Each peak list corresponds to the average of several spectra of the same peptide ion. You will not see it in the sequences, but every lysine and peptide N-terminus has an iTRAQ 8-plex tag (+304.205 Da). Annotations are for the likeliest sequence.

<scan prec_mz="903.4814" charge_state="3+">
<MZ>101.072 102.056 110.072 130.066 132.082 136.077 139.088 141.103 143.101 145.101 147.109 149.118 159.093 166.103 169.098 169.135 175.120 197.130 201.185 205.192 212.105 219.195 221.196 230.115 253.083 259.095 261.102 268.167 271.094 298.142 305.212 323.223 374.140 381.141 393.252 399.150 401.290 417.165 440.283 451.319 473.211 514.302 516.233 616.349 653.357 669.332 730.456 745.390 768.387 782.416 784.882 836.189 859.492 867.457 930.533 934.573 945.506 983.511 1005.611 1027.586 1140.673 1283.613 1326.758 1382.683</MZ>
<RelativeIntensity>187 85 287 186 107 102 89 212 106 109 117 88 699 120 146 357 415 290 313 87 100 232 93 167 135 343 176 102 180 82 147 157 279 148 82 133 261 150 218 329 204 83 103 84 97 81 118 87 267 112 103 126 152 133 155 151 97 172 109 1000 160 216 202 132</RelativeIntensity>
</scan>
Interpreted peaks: 101.07 is Imm-Q, 102.06 is Imm-E, 175.12 is y1, 305.21 is tag ion, 616.35 is y5, 745.39 is y6, 945.51 is b6
Best match: DSEIPVAFGVLTTESIEQAIER [low, 60%] / other [low, 40%]

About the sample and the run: Source species: Escherichia coli. The method of fragmentation was HCD.